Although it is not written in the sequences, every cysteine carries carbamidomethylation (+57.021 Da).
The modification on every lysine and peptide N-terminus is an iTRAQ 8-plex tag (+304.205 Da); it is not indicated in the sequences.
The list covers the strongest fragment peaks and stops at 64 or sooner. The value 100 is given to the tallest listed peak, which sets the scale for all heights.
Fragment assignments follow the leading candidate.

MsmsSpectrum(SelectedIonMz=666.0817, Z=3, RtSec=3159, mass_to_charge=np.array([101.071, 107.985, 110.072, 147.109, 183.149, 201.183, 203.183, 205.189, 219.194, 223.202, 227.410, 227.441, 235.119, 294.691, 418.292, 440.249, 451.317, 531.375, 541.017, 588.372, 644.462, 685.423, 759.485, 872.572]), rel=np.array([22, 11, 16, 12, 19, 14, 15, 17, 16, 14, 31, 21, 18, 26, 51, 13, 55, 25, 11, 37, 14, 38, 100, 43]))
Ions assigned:
- 451.32: y1
- 588.37: y2
- 294.69: y2 2+
- 685.42: y3
- 418.29: b1
- 531.38: b2
- 644.46: b3
- 759.49: b4
- 872.57: b5
- 235.12: PH internal
- 440.25: PLQT internal
- 101.07: imm. Q
- 110.07: imm. H
Possible identities:
1. LLLDIPLQTPHK (99%)
Molecular formula: C79[13C]14H158N22[15N]2O23
Monoisotopic mass: 1995.2342 Da
Backbone bonds with an ion: 8 of 11
Order taken from the database: P6-T9

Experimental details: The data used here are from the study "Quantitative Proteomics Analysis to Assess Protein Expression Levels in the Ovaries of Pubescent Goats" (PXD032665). Derived from Capra hircus. Sample conditions: strain: Anhui white goat; material: ovary; itraq mix: prepubertal and pubertal ovaries. Protein cleavage by trypsin. Instrument used: Q Exactive HF.